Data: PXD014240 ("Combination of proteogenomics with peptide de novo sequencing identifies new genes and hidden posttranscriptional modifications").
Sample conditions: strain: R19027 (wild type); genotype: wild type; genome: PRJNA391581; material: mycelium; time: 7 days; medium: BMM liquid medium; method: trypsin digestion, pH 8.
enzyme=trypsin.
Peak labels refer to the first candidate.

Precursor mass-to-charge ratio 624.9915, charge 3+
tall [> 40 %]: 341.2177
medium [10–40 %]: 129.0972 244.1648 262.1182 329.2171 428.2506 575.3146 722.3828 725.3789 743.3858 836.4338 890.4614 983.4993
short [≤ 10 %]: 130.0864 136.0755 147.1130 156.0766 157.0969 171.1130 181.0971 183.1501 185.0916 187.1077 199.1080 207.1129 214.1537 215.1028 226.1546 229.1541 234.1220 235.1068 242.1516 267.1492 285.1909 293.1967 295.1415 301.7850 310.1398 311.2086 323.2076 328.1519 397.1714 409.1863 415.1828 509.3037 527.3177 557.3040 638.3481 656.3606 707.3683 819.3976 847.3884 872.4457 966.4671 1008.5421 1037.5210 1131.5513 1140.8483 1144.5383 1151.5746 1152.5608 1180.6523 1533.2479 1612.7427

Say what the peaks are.
147.1130: y1; 244.1648: y2; 341.2177: y3; 171.1130: y3²⁺; 428.2506: y4; 575.3146: y5; 722.3828: y6; 836.4338: y7; 983.4993: y8; 329.2171: b3; 527.3177: b5; 656.3606: b6; 743.3858: b7; 890.4614: b8; 1037.5210: b9; 1151.5746: b10; 130.0864: y1-NH3; 226.1546: y2-H2O; 323.2076: y3-H2O; 557.3040: y5-H2O; 819.3976: y7-NH3; 966.4671: y8-NH3; 311.2086: b3-H2O; 509.3037: b5-H2O; 638.3481: b6-H2O; 725.3789: b7-H2O; 872.4457: b8-H2O; 1612.7427: b14-NH3; 157.0969: int(SP-CO); 181.0971: int(PT-H2O); 185.0916: int(SP); 199.1080: int(PT); 207.1129: int(SF-CO); 234.1220: int(FN-CO); 235.1068: int(SF); 262.1182: int(FN); 267.1492: int(FF-CO); 295.1415: int(FF); 310.1398: int(PTE-H2O); 328.1519: int(PTE); 409.1863: int(FFN); 415.1828: int(PTES)

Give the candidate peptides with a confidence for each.
1. KTVPTESFFNFFSPPK	firm